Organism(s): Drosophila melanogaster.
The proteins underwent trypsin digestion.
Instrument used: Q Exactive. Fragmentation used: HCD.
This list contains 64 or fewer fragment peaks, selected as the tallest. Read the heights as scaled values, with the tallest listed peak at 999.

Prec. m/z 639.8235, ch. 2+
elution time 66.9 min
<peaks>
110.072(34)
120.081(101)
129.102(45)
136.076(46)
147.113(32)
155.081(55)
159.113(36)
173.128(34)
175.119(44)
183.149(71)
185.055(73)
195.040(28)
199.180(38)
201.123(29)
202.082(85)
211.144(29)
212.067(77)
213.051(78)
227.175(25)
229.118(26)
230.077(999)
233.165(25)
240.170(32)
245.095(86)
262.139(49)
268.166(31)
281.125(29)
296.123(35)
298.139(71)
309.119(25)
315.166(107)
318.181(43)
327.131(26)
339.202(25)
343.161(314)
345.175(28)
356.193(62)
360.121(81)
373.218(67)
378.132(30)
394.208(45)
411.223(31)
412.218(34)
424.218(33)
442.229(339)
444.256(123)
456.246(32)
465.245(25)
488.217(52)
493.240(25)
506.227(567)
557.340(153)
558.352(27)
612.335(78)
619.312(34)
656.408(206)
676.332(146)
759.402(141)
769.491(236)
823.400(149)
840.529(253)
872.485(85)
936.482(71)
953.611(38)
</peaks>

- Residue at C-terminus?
  It is lysine (K).

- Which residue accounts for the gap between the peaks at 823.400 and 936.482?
  Measured gap 113.082 versus residue mass 113.084: a match to leucine or isoleucine (L/I).

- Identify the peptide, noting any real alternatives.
  DNILFGLPM(+15.99)DK
Certainty: firm

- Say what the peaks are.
  y1 147.113; y2 262.139; y4 506.227; y5 619.312; y6 676.332; y7 823.400; y8 936.482; b2 230.077; b3 343.161; b4 456.246; y1-H2O 129.102; y3-CH4SO 345.175; y4-CH4SO 442.229; y4-H2O 488.217; y6-CH4SO 612.335; y7-CH4SO 759.402; y8-CH4SO 872.485; b2-H2O 212.067; b2-NH3 213.051; a2 202.082; a3 315.166; internal LP-CO 183.149; internal IL-CO 199.180; internal LP 211.144; internal IL 227.175; internal PM(+15.99) 245.095; internal GLP 268.166; internal LFG 318.181; internal PM(+15.99)D 360.121; immonium F 120.081

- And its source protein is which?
  Uncharacterized protein (Dme_CG9270, Q7KT22), residues 493 to 503 (other genes whose proteins hold it: 4).